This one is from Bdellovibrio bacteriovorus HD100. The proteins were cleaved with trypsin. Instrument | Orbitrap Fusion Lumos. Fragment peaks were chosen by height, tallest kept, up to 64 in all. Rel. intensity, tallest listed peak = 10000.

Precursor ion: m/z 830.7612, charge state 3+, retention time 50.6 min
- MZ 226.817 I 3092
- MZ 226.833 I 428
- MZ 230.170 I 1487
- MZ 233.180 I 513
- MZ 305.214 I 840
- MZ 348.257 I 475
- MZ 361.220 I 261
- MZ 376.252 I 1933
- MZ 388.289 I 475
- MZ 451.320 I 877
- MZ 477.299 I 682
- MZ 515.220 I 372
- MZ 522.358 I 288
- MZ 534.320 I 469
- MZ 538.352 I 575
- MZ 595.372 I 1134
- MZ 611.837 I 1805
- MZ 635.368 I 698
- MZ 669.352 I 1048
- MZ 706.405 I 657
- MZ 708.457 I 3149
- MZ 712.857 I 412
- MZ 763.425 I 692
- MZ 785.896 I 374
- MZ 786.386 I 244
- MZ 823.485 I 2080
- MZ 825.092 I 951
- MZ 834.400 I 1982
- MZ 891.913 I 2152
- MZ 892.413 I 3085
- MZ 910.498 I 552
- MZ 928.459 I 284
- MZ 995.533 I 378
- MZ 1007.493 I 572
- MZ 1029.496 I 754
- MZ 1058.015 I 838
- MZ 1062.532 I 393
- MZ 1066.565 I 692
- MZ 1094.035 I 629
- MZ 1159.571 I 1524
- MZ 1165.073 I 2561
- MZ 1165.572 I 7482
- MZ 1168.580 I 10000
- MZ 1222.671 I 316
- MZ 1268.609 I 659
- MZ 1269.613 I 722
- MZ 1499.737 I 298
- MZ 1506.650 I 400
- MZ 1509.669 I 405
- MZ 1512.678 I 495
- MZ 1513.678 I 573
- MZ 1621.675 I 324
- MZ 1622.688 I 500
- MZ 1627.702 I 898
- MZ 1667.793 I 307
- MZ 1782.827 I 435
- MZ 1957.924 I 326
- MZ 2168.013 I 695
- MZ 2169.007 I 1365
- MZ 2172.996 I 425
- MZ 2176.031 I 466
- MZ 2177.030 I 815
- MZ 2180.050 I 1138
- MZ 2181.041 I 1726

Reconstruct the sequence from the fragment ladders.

Precursor m/z 830.7612 at 3+ works out to 2489.262 Da neutral mass.

The y series is read from the C-terminus and starts from water plus a proton (19.018):
y1 451.320: +432.302 = K(+304.21)
y2 538.352: +87.032 = S
y3 595.372: +57.020 = G
y4 708.457: +113.085 = L/I
y5 823.485: +115.028 = D
y7 995.533: +172.048 = maybe D + G; order not shown
y8 1066.565: +71.032 = A
y9 1222.671: +156.106 = R
From the final y ion to the whole peptide (MH+): 1267.60 = an open gap

b series read N-terminus first; origin at a proton (1.007):
b1 376.252: +375.245 = A with the terminal +304.21
b2 477.299: +101.047 = T
b3 534.320: +57.021 = G
b4 635.368: +101.048 = T
b5 706.405: +71.037 = A
b6 763.425: +57.020 = G
b7 910.498: +147.073 = F
b 1268.609: +358.111 = an open gap
b 1667.793: +399.184 = an open gap
b 1782.827: +115.034 = D

Reading, N- to C-terminus: [TMTpro]-ATGTAGF{358.111}RA{172.048}DLGSK[TMTpro] (unresolved stretches are given as masses). Read L as L or I.

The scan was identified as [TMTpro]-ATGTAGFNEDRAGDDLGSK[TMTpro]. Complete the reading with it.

NED accounts for the 358.111 gap (calc. 358.112).
GD accounts for the 172.048 gap (calc. 172.048).
Peptide mass: 2489.264 Da (calculated).

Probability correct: 0.99
Assignments:
451.320  y1
538.352  y2
595.372  y3
708.457  y4
823.485  y5
995.533  y7
1066.565  y8
1222.671  y9
611.837  y9++
669.352  y10++
928.459  y15++
1007.493  y17++
1058.015  y18++
376.252  b1
477.299  b2
534.320  b3
635.368  b4
706.405  b5
763.425  b6
910.498  b7
1268.609  b10
712.857  b11++
1667.793  b14
834.400  b14++
1782.827  b15
891.913  b15++
348.257  a1
825.092  prec-NH3+++
515.220  int NEDR
305.214  cleaved tag
892.413  b15++ 13C
1269.613  b10 13C